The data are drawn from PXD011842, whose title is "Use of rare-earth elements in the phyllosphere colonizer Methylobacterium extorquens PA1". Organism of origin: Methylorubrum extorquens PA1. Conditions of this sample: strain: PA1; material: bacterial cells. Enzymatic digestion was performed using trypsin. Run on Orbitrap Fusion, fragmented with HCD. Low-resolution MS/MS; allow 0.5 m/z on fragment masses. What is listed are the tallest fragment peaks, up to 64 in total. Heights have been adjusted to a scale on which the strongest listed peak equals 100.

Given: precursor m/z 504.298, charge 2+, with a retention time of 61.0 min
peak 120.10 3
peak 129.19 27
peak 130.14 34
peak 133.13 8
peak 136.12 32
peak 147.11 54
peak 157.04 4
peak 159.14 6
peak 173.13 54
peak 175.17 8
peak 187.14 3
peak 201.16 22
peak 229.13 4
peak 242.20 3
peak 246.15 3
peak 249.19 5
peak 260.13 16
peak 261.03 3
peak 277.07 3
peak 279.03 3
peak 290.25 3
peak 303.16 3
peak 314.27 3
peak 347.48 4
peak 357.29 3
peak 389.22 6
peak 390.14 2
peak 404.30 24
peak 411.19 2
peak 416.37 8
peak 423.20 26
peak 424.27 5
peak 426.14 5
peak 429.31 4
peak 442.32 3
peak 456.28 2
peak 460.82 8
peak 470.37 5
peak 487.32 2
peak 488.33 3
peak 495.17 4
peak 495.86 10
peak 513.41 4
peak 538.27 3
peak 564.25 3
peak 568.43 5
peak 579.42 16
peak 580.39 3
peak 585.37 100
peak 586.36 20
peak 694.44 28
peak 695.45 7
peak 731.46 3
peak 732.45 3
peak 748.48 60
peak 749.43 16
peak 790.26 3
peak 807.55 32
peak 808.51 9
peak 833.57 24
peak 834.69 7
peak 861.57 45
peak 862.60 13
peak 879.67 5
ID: RSLLDYLK (weak); or SLLDYLKR (weak)
Precursor neutral mass: 1006.581 Da
Annotated peaks for the leading candidate: 129.19: a1 or y1-H2O; 130.14: y1-NH3; 136.12: immonium Y; 147.11: y1; 242.20: y2-H2O; 260.13: y2; 357.29: b3; 423.20: y3; 424.27: y3 isotope; 470.37: b4; 538.27: y4; 568.43: b5-NH3; 585.37: b5; 586.36: b5 isotope; 731.46: b6-NH3; 748.48: b6; 749.43: b6 isotope; 833.57: y7-H2O or a7; 861.57: b7; 862.60: b7 isotope